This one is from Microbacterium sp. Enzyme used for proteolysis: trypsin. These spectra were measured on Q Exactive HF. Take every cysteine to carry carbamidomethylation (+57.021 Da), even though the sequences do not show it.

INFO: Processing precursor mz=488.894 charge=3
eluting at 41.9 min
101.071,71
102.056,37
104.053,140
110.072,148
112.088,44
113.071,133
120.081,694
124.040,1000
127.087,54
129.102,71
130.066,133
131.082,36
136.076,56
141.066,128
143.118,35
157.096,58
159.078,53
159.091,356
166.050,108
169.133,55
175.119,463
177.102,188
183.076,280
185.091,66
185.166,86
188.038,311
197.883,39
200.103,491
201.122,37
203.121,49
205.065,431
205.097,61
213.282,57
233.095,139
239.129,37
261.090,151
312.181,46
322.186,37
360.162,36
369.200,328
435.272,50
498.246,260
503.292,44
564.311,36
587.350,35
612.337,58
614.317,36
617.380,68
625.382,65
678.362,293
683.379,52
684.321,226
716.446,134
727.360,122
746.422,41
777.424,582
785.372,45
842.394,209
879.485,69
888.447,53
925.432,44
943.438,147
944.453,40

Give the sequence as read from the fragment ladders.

The precursor appears at m/z 488.894 with charge 3+; its neutral mass is 1463.660 Da.

y-ion ladder, read starting at the C-terminus, from H2O plus a proton (19.018):
y1 175.119: +156.101 = R
y2 312.181: +137.062 = H
y3 369.200: +57.019 = G
y4 498.246: +129.046 = E
y5 684.321: +186.075 = W
y6 785.372: +101.051 = T
y7 842.394: +57.022 = G
y8 943.438: +101.044 = T
Difference between MH+ and the last y ion: 521.23 = an unread stretch

Sequence with mass gaps: [521.23 Da]TGTWEGHR.

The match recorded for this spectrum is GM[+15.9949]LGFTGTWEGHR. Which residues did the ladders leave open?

521.23 Da is GM[+15.9949]LGF, whose residues add up to 521.231.
The peptide's calculated mass is 1463.662 Da.

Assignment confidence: 0.99
Peak identities:
| m/z | ion |
|---|---|
| 102.056 | E immonium |
| 104.053 | M immonium |
| 110.072 | H immonium |
| 112.088 | R-NH3 immonium |
| 120.081 | F immonium |
| 141.066 | b2-CH4SO |
| 159.091 | W immonium |
| 175.119 | y1 |
| 205.065 | b2 |
| 312.181 | y2 |
| 369.200 | y3 |
| 498.246 | y4 |
| 684.321 | y5 |
| 785.372 | y6 |
| 842.394 | y7 |
| 925.432 | y8-H2O |
| 943.438 | y8 |